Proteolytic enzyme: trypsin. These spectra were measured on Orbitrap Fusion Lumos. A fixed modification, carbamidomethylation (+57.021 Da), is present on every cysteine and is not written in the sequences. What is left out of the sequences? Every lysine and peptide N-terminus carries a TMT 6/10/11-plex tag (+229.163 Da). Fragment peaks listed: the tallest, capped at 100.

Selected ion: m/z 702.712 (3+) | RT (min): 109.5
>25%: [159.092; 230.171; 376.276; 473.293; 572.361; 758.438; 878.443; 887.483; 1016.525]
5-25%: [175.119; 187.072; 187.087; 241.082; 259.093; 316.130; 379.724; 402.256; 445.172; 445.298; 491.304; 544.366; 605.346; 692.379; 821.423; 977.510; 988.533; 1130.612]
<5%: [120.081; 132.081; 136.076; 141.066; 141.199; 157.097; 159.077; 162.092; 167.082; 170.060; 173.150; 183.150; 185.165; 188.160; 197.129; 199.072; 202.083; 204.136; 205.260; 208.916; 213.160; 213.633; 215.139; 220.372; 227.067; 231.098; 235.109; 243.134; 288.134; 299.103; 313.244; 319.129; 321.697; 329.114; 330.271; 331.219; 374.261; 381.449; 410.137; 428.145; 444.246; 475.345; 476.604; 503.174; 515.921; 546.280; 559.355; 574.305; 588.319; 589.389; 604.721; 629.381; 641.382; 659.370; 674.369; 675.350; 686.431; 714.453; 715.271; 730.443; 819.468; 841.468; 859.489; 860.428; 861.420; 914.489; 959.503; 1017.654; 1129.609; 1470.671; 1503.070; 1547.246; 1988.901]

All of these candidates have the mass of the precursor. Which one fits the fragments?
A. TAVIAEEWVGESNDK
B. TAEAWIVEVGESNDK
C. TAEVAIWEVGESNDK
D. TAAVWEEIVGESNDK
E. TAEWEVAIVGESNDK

D.

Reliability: very high
Interpreted peaks: 157.097 (VG internal) | 159.077 (GE-CO internal) | 159.092 (W immonium) | 185.165 (IV-CO internal) | 187.072 (GE internal) | 202.083 (SN internal) | 213.160 (IV internal) | 215.139 (EI-CO internal) | 230.171 (tag ion) | 231.098 (EE-CO internal) | 241.082 (EE-H2O internal) | 243.134 (EI internal) | 259.093 (EE internal) | 288.134 (WE-CO internal) | 316.130 (WE internal) | 331.219 (b1) | 374.261 (a2) | 376.276 (y1) | 402.256 (b2) | 445.172 (WEE internal) | 445.298 (a3) | 473.293 (b3) | 491.304 (y2) | 544.366 (a4) | 572.361 (b4) | 588.319 (y3-NH3) | 605.346 (y3) | 674.369 (y4-H2O) | 675.350 (y4-NH3) | 692.379 (y4) | 730.443 (a5) | 758.438 (b5) | 821.423 (y5) | 859.489 (a6) | 860.428 (y6-H2O) | 861.420 (y6-NH3) | 878.443 (y6) | 887.483 (b6) | 959.503 (y7-H2O) | 977.510 (y7) | 988.533 (a7) | 1016.525 (b7) | 1129.609 (b8)